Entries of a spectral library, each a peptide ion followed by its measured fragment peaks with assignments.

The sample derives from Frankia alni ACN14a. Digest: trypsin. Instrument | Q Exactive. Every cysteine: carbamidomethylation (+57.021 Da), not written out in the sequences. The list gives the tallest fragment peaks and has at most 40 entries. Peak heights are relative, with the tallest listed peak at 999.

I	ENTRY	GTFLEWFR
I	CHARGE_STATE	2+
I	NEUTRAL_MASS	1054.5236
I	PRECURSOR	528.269
mass,RelativeIntensity,Annotation
74.061,43,immonium T
84.045,14,immonium E-H2O
86.061,51,
86.097,182,immonium L/I
113.071,70,
120.081,999,immonium F
130.065,31,
131.082,150,a2
141.066,47,b2-H2O
158.092,25,y1-NH3
159.077,109,b2
159.092,36,immonium W
166.086,39,
175.119,194,y1
199.087,18,
215.139,28,int LE-CO
221.129,42,int TF-CO
227.083,28,
233.165,265,int FL-CO
243.135,20,int LE
249.123,47,int TF
260.139,37,
261.160,103,int FL
267.134,105,
288.134,264,b3-H2O
305.160,59,y2-NH3
306.143,38,b3
312.171,33,
322.187,84,y2
362.207,25,int TFL
363.211,53,
390.202,17,int FLE
425.191,15,
491.241,21,y3-NH3
508.267,285,y3
619.300,62,y4-H2O
620.291,23,
637.309,559,y4
750.393,372,y5
897.461,167,y6
END
Certainty: 0.99

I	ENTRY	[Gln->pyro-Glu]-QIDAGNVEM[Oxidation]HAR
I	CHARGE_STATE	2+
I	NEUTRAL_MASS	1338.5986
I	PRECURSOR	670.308
mass,RelativeIntensity,Annotation
110.072,225,immonium H
129.103,325,
141.102,504,
169.097,435,
175.119,592,y1
185.092,172,
197.129,237,a2
225.123,230,b2
238.119,154,
246.157,193,y2
251.150,294,
256.128,182,
339.167,158,
340.150,501,b3
359.027,160,
360.031,235,
361.028,308,
383.207,206,
411.189,250,b4
420.209,623,
465.216,204,y8++
467.226,167,
500.734,161,y9++
530.253,180,y4
533.289,165,
535.289,180,
595.296,304,y5-CH4SO
634.318,245,
638.308,151,precursor-CH4SO++
652.341,315,
659.292,361,y5
694.358,168,
758.364,159,y6
762.411,266,
819.433,999,
865.427,257,y8-CH4SO
929.432,296,y8
982.498,543,
1083.544,324,
1170.576,472,
END
Certainty: 0.99

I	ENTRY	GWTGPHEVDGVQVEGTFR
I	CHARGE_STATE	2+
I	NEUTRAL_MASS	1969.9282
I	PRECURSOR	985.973
mass,RelativeIntensity,Annotation
175.119,287,y1
235.119,218,int PH
244.107,203,b2
384.166,108,b4-H2O
393.188,125,int TGPH
421.181,100,int GPHE
480.257,513,y4
522.230,131,
608.287,98,
609.299,265,y5
618.274,112,b6-H2O
636.287,299,b6
708.368,190,y6
736.860,261,y13++
737.345,305,b14-H2O++
765.331,356,b7
785.390,357,y14++
785.887,401,y14++ iso1
813.898,356,y15++
836.426,397,y7
855.415,171,y16-H2O++
864.416,947,
935.491,103,y8
968.459,158,
976.969,494,precursor-H2O++
977.468,645,precursor-NH3++
979.424,262,b9
992.516,999,y9
1107.540,917,y10
1135.512,152,b11
1205.667,261,
1206.614,801,y11
1208.605,112,
1335.655,731,y12
1472.716,169,y13
1473.703,218,
1492.690,111,
1569.757,171,y14
1626.790,146,y15
1627.795,162,y15 iso1
END
Certainty: 0.99

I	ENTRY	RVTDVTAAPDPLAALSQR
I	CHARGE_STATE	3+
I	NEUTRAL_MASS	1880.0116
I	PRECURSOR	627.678
mass,RelativeIntensity,Annotation
136.076,70,
175.119,222,y1
183.150,232,int PL-CO
185.092,127,int PD-CO
202.082,419,
211.144,151,int PL
213.087,421,int PD
282.180,80,int PLA
315.166,189,
327.682,198,b6-H2O++
363.201,205,b7-H2O++
383.226,84,
390.212,138,y3
428.256,364,y8++
432.256,74,
472.251,191,b4
503.294,194,y4
545.342,85,
571.319,90,b5
574.331,361,y5
638.377,85,
645.368,673,y6
654.357,301,b13++
672.366,162,b6
708.405,225,
715.407,102,a7
718.380,227,
743.406,509,b7
758.452,203,y7
766.433,87,
786.447,353,a8
807.467,80,
814.442,787,b8
855.505,999,y8
867.477,227,
966.549,77,
970.535,153,y9
1026.522,396,b10
1053.583,131,
1067.586,384,y10
END
Certainty: 0.99

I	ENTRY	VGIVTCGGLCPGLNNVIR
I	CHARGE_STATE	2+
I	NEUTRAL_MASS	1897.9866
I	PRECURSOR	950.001
mass,RelativeIntensity,Annotation
171.113,47,int GI
175.119,184,y1
185.165,46,
201.124,167,int VT
225.160,72,
229.118,82,
262.086,45,int TC
270.181,419,b3
288.203,69,y2
328.114,72,
341.255,92,a4
353.219,93,
369.251,62,b4
371.230,50,int GIVT
501.320,49,y4
615.359,95,y5
627.263,74,
645.320,57,
663.798,118,
785.468,59,y7
840.495,49,
857.414,274,
865.489,66,y8-NH3
882.516,999,y8
897.442,56,
972.439,71,
1025.532,49,
1042.547,563,y9
1155.633,141,y10
1180.635,79,
1189.520,56,
1190.531,59,
1212.653,242,y11
1269.675,533,y12
1406.810,47,
1407.796,50,
1429.705,460,y13
1483.662,45,
1530.754,624,y14
1629.828,63,y15
END
Certainty: 0.99